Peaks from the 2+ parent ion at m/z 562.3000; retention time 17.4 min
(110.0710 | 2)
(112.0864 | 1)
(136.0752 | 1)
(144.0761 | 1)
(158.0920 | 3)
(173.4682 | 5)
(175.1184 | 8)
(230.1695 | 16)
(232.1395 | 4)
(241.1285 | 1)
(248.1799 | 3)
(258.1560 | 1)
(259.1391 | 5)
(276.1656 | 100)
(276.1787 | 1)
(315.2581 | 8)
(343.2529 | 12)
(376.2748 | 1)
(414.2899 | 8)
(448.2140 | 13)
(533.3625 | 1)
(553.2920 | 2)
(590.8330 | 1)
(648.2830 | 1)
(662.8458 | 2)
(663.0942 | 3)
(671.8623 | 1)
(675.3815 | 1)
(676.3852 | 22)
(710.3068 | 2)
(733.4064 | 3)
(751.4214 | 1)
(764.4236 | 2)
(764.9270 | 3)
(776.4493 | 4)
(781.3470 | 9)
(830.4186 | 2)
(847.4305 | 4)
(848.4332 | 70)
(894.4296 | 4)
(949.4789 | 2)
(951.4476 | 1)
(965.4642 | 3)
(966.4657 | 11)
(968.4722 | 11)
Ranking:
#1 [TMT6plex]-IAFDGDTR - 99%
Mods: a TMT 6/10/11-plex tag on the N-terminus | Calculated monoisotopic mass: 1122.5872 Da | Precursor mass error: -1.6 ppm | Backbone bonds with an ion: 6 of 7 | Protein: Mitochondrial zinc maintenance protein 1, mitochondrial (CTHT_0006320, G0RYD7) | Species: Chaetomium thermophilum
Fragment ions: 276.17 y2, 848.43 b6, 676.39 b4, 230.17 tag ion, 448.21 y4, 343.25 b1, 781.35 y7, 414.29 b2, 175.12 y1, 315.26 a1, 259.14 y2-NH3, 733.41 b5, 158.09 y1-NH3, 949.48 b7, 710.31 y6, 553.29 parent-H2O++, 830.42 b6-H2O, 258.16 y2-H2O, 533.36 a3, 112.09 immonium R-NH3

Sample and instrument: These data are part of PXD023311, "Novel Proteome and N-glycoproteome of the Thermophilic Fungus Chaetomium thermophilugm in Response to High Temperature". Taxon: Thermochaetoides thermophila. Experimental condition: strain: CGMCC 3.17990; material: mycelium; medium: CCM medium; time: 3 days growth; temperature: 30, 50 and 55 °C mixed in one TMT set; fraction: 12. Protease used: trypsin. These are HCD spectra acquired on Q Exactive Plus.